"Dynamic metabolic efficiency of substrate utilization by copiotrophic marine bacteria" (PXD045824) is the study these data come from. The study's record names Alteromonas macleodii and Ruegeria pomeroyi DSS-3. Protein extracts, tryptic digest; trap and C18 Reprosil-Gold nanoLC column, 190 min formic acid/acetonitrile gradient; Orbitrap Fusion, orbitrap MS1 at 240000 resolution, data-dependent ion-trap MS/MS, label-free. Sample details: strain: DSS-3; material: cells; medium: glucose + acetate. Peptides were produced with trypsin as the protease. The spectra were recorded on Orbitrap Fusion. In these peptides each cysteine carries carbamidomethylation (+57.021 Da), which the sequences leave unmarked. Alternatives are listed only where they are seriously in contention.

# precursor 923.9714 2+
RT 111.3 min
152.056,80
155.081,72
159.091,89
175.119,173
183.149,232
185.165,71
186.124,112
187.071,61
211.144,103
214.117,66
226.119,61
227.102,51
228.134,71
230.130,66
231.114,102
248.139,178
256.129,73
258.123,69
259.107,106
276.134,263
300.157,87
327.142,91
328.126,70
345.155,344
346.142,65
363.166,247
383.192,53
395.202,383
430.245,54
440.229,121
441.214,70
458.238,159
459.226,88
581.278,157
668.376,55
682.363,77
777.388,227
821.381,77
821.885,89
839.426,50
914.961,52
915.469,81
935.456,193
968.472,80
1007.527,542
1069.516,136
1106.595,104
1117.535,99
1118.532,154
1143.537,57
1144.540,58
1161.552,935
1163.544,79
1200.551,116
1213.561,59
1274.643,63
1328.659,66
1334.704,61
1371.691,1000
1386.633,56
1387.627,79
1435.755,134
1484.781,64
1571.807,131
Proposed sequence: QFSLPIPEGTPGLDYGR
Confidence in the match: 99%
Modifications: none
Molecular formula: C84H127N21O26
Precursor mass error: +1.2 ppm
Matched intensity: 63%
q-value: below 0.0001
From protein: Nodulation protein NodH (SPO0034, Q5LWI6)
Position in protein: 345-361
Organism: Ruegeria pomeroyi
Fragment assignments: internal-PG = 155.081 | y1 = 175.119 | internal-LP-CO = 183.149 | internal-LP = 211.144 | internal-PE = 227.102 | a2 = 248.139 | internal-GTP = 256.129 | b2-H2O = 258.123 | b2-NH3 = 259.107 | b2 = 276.134 | b3-H2O = 345.155 | b3-NH3 = 346.142 | b3 = 363.166 | internal-PGLD = 383.192 | y3 = 395.202 | b4-H2O = 458.238 | b4-NH3 = 459.226 | y11 2+ = 581.278 | b6-H2O = 668.376 | y7 = 777.388 | parent-H2O 2+ = 914.961 | parent-H2O 2+ 13C = 915.469 | y9 = 935.456 | y11-H2O = 1143.537 | y11-H2O 13C = 1144.540 | y11 = 1161.552 | y12 = 1274.643 | y13 = 1371.691 | y14 = 1484.781 | y15 = 1571.807
Likely interfering peptide: EGLITDLVPLDAVHAER (2+), giving b2 = 187.071 | b3 = 300.157 | y6 = 682.363 | y9 = 1007.527 | y10 = 1106.595 | y12 = 1334.704 | y13 = 1435.755